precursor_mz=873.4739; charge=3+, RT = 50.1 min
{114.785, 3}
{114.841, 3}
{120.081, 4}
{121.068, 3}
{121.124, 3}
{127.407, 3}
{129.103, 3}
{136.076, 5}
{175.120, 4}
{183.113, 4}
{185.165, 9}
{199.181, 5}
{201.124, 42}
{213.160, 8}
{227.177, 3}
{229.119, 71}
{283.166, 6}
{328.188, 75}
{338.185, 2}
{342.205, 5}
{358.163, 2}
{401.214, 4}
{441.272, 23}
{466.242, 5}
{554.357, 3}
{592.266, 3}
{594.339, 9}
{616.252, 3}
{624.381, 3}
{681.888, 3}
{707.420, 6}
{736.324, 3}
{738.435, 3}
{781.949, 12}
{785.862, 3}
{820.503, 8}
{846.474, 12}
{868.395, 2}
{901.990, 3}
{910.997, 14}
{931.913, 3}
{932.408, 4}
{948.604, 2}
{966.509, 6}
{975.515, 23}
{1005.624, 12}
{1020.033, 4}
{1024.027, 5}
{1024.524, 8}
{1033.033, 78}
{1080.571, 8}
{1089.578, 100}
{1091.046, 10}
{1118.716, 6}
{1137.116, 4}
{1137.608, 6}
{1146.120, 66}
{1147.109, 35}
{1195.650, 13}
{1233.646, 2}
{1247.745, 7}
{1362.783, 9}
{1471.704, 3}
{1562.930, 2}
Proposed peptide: DLVILDEEESIDELGKLIKQYR, very high
Modifications: none
Molecular formula: C116H192N28O40
Precursor mass error: +5.7 ppm
Organism: Methanococcus maripaludis
Neutral mass: 2617.400 Da
Stretches of unproven order: D1-L2
Peak annotations:
136.08: imm(Y)
175.12: y1
185.17: int. LV-CO
199.18: int. IL-CO
201.12: a2
213.16: int. LV
227.18: int. IL
229.12: b2
328.19: b3
338.19: y2
342.21: int. ILD
358.16: int. LDE
441.27: b4
466.24: y3
554.36: b5
594.34: y4
624.38: y10 2+
681.89: y11 2+
707.42: y5
738.44: y12 2+
781.95: y13 2+
820.50: y6
846.47: y14 2+
901.99: y15-H2O 2+
911.00: y15 2+
948.60: y7
966.51: y16-H2O 2+
975.52: y16 2+
1005.62: y8
1024.03: y17-H2O 2+
1024.52: y17-NH3 2+
1033.03: y17 2+
1080.57: y18-H2O 2+
1089.58: y18 2+
1118.72: y9
1137.12: y19-H2O 2+
1137.61: y19-NH3 2+
1146.12: y19 2+
1195.65: y20 2+
1247.75: y10
1362.78: y11

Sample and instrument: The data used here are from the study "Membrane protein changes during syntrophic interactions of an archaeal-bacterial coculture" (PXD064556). The study covers Nitratidesulfovibrio vulgaris str. Hildenborough and Methanococcus maripaludis S2. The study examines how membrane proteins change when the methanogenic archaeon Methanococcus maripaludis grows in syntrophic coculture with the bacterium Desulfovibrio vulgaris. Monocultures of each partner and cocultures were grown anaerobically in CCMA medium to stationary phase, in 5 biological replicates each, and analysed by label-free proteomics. Sample details: treatment: monoculture; material: whole cells; medium: CCMA medium, anaerobic, 37 °C; time: stationary phase. The protein sample was treated with trypsin for digestion. Fragmentation was carried out by HCD, with Orbitrap Exploris 480 as the instrument.